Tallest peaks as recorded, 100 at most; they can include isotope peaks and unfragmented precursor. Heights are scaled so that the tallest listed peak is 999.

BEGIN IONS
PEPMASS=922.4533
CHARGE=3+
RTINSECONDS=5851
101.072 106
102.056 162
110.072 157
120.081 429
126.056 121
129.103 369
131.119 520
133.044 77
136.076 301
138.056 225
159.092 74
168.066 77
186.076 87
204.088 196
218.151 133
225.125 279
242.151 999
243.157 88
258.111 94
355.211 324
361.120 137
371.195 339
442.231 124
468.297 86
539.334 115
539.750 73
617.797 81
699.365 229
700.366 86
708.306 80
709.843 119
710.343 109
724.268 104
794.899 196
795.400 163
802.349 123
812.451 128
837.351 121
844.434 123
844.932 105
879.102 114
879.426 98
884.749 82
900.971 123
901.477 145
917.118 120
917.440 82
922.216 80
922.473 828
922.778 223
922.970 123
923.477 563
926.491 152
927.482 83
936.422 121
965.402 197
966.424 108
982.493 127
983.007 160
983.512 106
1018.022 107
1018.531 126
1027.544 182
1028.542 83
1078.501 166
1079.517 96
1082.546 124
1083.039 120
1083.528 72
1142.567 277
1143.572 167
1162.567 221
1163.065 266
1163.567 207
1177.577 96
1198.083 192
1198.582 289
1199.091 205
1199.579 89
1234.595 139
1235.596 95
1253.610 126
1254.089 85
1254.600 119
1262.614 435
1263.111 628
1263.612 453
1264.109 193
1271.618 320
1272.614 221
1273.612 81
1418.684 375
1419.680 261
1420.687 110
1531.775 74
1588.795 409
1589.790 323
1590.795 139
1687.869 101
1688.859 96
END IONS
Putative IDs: {"LQEAC[Carbamidomethyl]EAYLVGLFEDTNLC[Carbamidomethyl]AIHAK": "99%"}
Monoisotopic mass: 2764.3200 Da; Share of listed intensity explained: 74%; From protein: Histone H3.1 (H3C1, P68431); Position in protein: 93-116; Organism: Homo sapiens; Residues whose order the peaks leave open: L1-Q2, A23-K24
Matched peaks: {"218.151": "y2 +AK", "355.211": "y3 +H", "468.297": "y4 +I", "539.334": "y5 +A", "699.365": "y6 +C[Carbamidomethyl]", "812.451": "y7 +L", "926.491": "y8 +N", "1027.544": "y9 +T", "1142.567": "y10 +D", "1271.618": "y11 +E", "1418.684": "y12 +F", "709.843": "y12^2", "1531.775": "y13 +L", "1588.795": "y14 +G", "794.899": "y14^2", "1687.869": "y15 +V", "844.434": "y15^2", "900.971": "y16^2 +L", "982.493": "y17^2 +Y", "1018.022": "y18^2 +A", "1082.546": "y19^2 +E", "1162.567": "y20^2 +C[Carbamidomethyl]", "1198.083": "y21^2 +A", "1262.614": "y22^2 +E", "242.151": "b2 +LQ", "371.195": "b3 +E", "442.231": "b4 +A", "802.349": "b7 +C[Carbamidomethyl]EA", "965.402": "b8 +Y", "1078.501": "b9 +L", "1177.577": "b10 +V", "1234.595": "b11 +G", "129.103": "y1-18", "1253.610": "y11-18", "1254.089": "y22-17^2", "225.125": "b2-17", "258.111": "int. QE", "361.120": "int. EAC[Carbamidomethyl]", "101.072": "imm Q", "102.056": "imm E", "110.072": "imm H", "120.081": "imm F", "133.044": "imm C(cam)", "136.076": "imm Y", "243.157": "b2 isotope", "700.366": "y6 isotope", "710.343": "y12^2 isotope", "795.400": "y14^2 isotope", "844.932": "y15^2 isotope", "901.477": "y16^2 isotope", "1018.531": "y18^2 isotope", "1028.542": "y9 isotope", "1083.039": "y19^2 isotope", "1143.572": "y10 isotope", "1163.065": "y20^2 isotope", "1163.567": "y20^2 2nd isotope", "1198.582": "y21^2 isotope", "1199.091": "y21^2 2nd isotope", "1235.596": "b11 isotope", "1254.600": "y22-17^2 isotope", "1263.111": "y22^2 isotope", "1263.612": "y22^2 2nd isotope", "1264.109": "y22^2 3rd isotope", "1272.614": "y11 isotope", "1273.612": "y11 2nd isotope", "1419.680": "y12 isotope", "1420.687": "y12 2nd isotope", "1589.790": "y14 isotope", "1590.795": "y14 2nd isotope", "1688.859": "y15 isotope"}

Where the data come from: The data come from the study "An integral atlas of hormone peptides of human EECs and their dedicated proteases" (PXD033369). organism=Homo sapiens. Human ileum-derived organoids with doxycycline-inducible NEUROG3 were differentiated into enteroendocrine cells to study prohormone processing. CRISPR-Cas9 knockouts of hormone-processing proteases (PCSK1, PCSK2, PCSK1/PCSK2, CPE, CPB1 and others) were compared with parental and wild-type sibling clones by peptidomics of intracellular lysates and stimulated secretomes, in technical triplicates. Sample conditions: genotype: wild type. The spectra come from peptides that were not subjected to protease digestion. Instrument of acquisition: Orbitrap Exploris 480.